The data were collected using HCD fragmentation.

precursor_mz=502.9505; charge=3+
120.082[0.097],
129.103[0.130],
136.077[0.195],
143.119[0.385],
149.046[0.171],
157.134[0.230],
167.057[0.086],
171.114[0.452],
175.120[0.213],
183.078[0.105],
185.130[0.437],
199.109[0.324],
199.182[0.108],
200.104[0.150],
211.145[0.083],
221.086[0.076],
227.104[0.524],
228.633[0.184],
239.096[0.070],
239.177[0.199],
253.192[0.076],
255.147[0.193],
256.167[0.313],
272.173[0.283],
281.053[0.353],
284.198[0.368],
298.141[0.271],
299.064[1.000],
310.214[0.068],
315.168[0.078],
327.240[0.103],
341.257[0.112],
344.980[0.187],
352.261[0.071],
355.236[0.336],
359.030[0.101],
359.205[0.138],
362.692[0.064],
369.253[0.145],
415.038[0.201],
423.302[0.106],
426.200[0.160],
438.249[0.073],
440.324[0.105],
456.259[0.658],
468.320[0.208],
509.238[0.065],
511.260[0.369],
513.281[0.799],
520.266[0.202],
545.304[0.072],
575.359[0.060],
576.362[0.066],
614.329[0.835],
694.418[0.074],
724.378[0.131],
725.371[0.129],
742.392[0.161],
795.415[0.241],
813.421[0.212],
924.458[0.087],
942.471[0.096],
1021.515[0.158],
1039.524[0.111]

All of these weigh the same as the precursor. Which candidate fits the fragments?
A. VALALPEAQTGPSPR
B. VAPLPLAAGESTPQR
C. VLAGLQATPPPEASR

A, i.e. VALALPEAQTGPSPR. Matched b and y fragment ions: 17 for A, 2 for B and 2 for C.

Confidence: almost certain, 99%
Fragment matches: {"y6+": 614.329, "y5+": 513.281, "y4+": 456.259, "internal PE": 227.104, "b2+": 171.114, "internal AL": 185.130, "a2+": 143.119, "y10-H2O++": 511.260, "b3+": 284.198, "b4+": 355.236, "internal PE-CO": 199.109, "internal ALA": 256.167, "y2+": 272.173, "internal PEA": 298.141, "y8-H2O+": 795.415, "internal AL-CO": 157.134, "y1+": 175.120, "y8+": 813.421, "b5+": 468.320, "y10++": 520.266, "y2-NH3+": 255.147, "y4++": 228.633, "y7+": 742.392, "internal PEAQ": 426.200, "y10-H2O+": 1021.515, "internal AQ": 200.104, "internal ALAL": 369.253, "y3+": 359.205, "y7-H2O+": 724.378, "y10+": 1039.524, "a5+": 440.324, "a4+": 327.240, "y9+": 942.471, "y9-H2O+": 924.458, "internal LP": 211.145, "b7+": 694.418, "y4-H2O+": 438.249, "y7-H2O++": 362.692}